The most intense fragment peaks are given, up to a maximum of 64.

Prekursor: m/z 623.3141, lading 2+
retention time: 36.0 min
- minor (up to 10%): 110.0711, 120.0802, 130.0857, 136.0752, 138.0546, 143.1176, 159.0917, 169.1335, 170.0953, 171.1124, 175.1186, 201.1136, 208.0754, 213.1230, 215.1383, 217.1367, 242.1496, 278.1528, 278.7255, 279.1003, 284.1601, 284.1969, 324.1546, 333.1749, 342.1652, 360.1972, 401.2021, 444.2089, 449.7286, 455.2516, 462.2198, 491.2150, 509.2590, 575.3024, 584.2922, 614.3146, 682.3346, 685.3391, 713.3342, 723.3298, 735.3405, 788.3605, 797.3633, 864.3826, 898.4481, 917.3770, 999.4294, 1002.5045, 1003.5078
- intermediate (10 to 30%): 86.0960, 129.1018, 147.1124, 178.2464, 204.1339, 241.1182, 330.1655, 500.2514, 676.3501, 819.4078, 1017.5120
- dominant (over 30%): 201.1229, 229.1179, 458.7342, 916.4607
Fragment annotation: {"147.1124": "y1", "204.1339": "y2", "333.1749": "y3", "462.2198": "y4", "575.3024": "y5", "676.3501": "y6", "819.4078": "y7", "916.4607": "y8", "458.7342": "y8(2+)", "1017.5120": "y9", "509.2590": "y9(2+)", "229.1179": "b2", "330.1655": "b3", "129.1018": "y1-H2O", "130.0857": "y1-NH3", "444.2089": "y4-H2O", "401.2021": "y7-H2O(2+)", "898.4481": "y8-H2O", "449.7286": "y8-H2O(2+)", "500.2514": "y9-H2O(2+)", "201.1229": "a2", "213.1230": "int. PE[+14.0157]-CO", "215.1383": "int. LT", "241.1182": "int. PE[+14.0157]", "324.1546": "int. TPE[+14.0157]-H2O", "342.1652": "int. TPE[+14.0157]", "455.2516": "int. LTPE[+14.0157]", "584.2922": "int. PE[+14.0157]TLE", "713.3342": "int. PE[+14.0157]TLEE", "86.0960": "Imm-L/I"}
Interpretation: DLTPE[+14.0157]TLEEGK (90%)
Modifications: methylation on E5; Formula: C53H88N12O22; Explained intensity: 74%; Bond coverage: 9 of 10; Measured neutral mass: 1244.614 Da; Order not fixed by the main ion series: D1-L2

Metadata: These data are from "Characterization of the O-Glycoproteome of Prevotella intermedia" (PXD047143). The sample originates from Prevotella intermedia ATCC 25611 = DSM 20706. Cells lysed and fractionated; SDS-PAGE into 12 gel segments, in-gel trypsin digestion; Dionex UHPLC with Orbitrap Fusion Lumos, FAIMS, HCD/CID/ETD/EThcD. Sample details: strain: ATCC 25611. Protease for the digest: trypsin. The mass spectrometer used for acquisition was Orbitrap Fusion Lumos.